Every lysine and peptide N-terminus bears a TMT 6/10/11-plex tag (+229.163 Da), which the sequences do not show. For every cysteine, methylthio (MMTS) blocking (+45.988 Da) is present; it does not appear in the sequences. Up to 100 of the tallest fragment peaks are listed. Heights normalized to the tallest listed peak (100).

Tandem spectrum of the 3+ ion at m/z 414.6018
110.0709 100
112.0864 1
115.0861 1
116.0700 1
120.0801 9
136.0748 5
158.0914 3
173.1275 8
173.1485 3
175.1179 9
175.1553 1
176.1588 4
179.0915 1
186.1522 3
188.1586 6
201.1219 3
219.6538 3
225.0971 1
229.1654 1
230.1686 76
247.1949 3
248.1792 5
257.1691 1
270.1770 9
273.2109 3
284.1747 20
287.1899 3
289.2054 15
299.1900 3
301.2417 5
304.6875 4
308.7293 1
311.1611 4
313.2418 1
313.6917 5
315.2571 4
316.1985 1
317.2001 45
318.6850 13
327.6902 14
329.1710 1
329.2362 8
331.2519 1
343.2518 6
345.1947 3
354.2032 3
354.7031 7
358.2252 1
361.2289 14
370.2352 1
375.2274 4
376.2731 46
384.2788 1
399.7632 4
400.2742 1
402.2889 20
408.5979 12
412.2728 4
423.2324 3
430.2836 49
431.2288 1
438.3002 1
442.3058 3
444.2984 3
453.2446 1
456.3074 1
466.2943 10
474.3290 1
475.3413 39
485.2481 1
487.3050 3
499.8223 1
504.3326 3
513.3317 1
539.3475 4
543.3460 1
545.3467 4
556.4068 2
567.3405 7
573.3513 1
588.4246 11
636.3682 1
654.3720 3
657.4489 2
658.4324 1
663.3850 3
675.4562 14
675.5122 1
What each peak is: y1 = 376.2731, y2 = 475.3413, y3 = 588.4246, y4 = 675.4562, b1 = 317.2001, b2 = 430.2836, b3 = 567.3405, b3^2+ = 284.1747, b4 = 654.3720, b4^2+ = 327.6902, y4-18 = 657.4489, y4-17 = 658.4324, b2-18 = 412.2728, b4-18 = 636.3682, b4-18^2+ = 318.6850, b5-18^2+ = 375.2274, a1 = 289.2054, a2 = 402.2889, a3 = 539.3475, prec-18^3+ = 408.5979, internal SL-28 = 173.1275, internal SL = 201.1219, internal HS = 225.0971, imm. H = 110.0709, intact tag = 230.1686
Top candidate: SLHSLVK
Confidence: 0.85
Other possibilities: SLHSIVK, 0.10
Modified residues: only the fixed ones | Formula: C51[13C]8H102N12[15N]2O14 | Monoisotopic mass: 1240.7909 Da | Precursor mass error: -5.9 ppm | Backbone bonds with an ion: 6 of 6 | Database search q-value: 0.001 | Observed mass: 1240.784 Da | Stretches of unproven order: none

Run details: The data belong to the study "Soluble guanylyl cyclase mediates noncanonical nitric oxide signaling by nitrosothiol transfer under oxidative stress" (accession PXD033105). The study covers Mus musculus and Rattus norvegicus. Digestion of the proteins employed trypsin. Spectra from Q Exactive HF.